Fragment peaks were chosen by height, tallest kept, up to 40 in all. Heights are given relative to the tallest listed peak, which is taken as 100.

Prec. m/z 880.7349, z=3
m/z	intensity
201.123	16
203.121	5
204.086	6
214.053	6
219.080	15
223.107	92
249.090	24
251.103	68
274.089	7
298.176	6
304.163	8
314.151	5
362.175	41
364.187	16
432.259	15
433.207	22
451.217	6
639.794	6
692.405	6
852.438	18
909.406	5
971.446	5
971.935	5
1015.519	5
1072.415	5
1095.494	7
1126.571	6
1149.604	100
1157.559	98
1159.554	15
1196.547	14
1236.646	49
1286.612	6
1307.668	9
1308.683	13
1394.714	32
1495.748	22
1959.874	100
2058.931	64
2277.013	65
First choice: SYLSMVGSC[Carbamidomethyl]C[Carbamidomethyl]TSASPTVC[Carbamidomethyl]FLKER
Certainty: almost certain, 99%
Other candidates: nothing close
Elemental formula: C110H178N30O37S4
Matched intensity: 75%
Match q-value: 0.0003
From protein: Vitamin D-binding protein (GC, P02774)
Position in protein: 181-203
Species: Homo sapiens
Precursor neutral mass: 2639.183 Da
Marked peaks: int(LS) at 201.123, int(SM) at 219.080, a2+ at 223.107, b2+ at 251.103, int(PTV) at 298.176, y2+ at 304.163, b3+ at 364.187, y3+ at 432.259, b4-H2O+ at 433.207, b4+ at 451.217, y5+ at 692.405, y6+ at 852.438, y17-H2O++ at 971.446, y17-NH3++ at 971.935, y19++ at 1095.494, y9+ at 1149.604, y10+ at 1236.646, y11+ at 1307.668, y11+ iso1 at 1308.683, y12+ at 1394.714, y13+ at 1495.748, y17+ at 1959.874, y18+ at 2058.931, y20+ at 2277.013

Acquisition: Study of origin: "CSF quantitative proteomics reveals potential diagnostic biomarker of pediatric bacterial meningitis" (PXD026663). The origin of the sample is Homo sapiens. Experimental condition: material: cerebrospinal fluid. The peptides come from proteins digested with trypsin. Acquisition instrument: Q Exactive. These are deconvoluted peaks, so an ion of higher charge, the precursor included, can appear at its 1+ m/z.